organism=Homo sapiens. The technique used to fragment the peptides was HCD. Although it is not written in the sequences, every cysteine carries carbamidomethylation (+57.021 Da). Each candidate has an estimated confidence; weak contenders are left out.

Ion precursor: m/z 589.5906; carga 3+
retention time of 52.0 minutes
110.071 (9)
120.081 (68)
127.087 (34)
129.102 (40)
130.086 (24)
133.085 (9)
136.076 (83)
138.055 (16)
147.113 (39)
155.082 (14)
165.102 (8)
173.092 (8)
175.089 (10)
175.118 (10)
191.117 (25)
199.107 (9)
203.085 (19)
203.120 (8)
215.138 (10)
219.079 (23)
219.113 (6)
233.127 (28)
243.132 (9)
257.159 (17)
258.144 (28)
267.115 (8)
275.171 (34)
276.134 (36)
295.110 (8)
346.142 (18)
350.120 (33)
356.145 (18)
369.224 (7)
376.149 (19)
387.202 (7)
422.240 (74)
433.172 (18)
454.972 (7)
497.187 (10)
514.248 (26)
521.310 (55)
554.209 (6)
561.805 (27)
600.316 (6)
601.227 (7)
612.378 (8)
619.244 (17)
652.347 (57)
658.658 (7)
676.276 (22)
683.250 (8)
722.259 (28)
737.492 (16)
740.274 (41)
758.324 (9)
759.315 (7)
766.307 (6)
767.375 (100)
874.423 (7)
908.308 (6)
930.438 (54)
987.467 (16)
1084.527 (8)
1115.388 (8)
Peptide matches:
* AMM[Oxidation]FGEGPYDMVFQK (about even, 60%)
* AM[Oxidation]MFGEGPYDMVFQK (about even, 40%)
The doubt is over which residue is modified.
Source protein: Serine/threonine-protein kinase 16 (STK16, O75716)
Location: 227-241
Taxon: Homo sapiens
What each peak is under the best match: F immonium (120.081) | internal GP-28 (127.087) | y1-18 (129.102) | y1-17 (130.086) | Y immonium (136.076) | y1 (147.113) | internal GP (155.082) | a2 (175.089) | b2 (203.085) | y2-18 (257.159) | y2-17 (258.144) | internal M[Oxidation]F-28 (267.115) | y2 (275.171) | internal FQ (276.134) | internal M[Oxidation]F (295.110) | internal DMV (346.142) | b3 (350.120) | internal PYD (376.149) | y3 (422.240) | internal GPYD (433.172) | b4 (497.187) | y8^2 (514.248) | y4 (521.310) | b5 (554.209) | y5 (652.347) | b7-64 (676.276) | b6 (683.250) | b7-18 (722.259) | b7 (740.274) | y6 (767.375) | y7 (930.438)